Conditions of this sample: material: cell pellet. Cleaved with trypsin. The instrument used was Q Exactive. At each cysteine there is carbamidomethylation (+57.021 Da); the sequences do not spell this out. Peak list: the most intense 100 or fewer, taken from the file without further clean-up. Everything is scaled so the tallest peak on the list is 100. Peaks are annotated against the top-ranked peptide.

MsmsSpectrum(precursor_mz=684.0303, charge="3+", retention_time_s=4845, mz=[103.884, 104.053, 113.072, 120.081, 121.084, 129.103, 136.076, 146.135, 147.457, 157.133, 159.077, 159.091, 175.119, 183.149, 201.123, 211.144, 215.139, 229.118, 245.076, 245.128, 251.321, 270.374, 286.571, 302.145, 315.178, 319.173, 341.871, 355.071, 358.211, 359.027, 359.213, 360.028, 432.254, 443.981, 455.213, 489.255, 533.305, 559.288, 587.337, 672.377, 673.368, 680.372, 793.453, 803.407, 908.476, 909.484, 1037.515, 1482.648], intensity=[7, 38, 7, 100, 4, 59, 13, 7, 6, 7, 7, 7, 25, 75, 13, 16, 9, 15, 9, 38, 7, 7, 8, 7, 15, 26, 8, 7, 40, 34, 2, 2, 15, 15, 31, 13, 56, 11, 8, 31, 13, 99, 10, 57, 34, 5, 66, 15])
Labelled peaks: [(175.119, "y1 +R"), (319.173, "y3 +SG"), (432.254, "y4 +I"), (533.305, "y5 +T"), (680.372, "y6 +F"), (793.453, "y7 +I"), (908.476, "y8 +D"), (1037.515, "y9 +E"), (559.288, "b5"), (672.377, "b6 +L"), (803.407, "b7 +M"), (302.145, "y3-NH3"), (159.077, "a2"), (183.149, "PI-CO internal"), (201.123, "IS internal"), (211.144, "PI internal"), (215.139, "TI internal"), (229.118, "DI internal"), (245.076, "ED internal"), (245.128, "PF internal"), (358.211, "PFL internal"), (455.213, "PIED internal"), (489.255, "PFLM internal"), (104.053, "immonium M"), (120.081, "immonium F"), (121.084, "immonium F isotope"), (359.213, "PFL internal isotope"), (909.484, "y8 isotope")]
Suggested sequence: DAKPFLMPIEDIFTISGR
Assignment confidence: 99%
Other possibilities: none found
Modified residues: none
Precursor mass error: +4.2 ppm
Backbone bonds with an ion: 11 of 17
Measured neutral mass: 2049.069 Da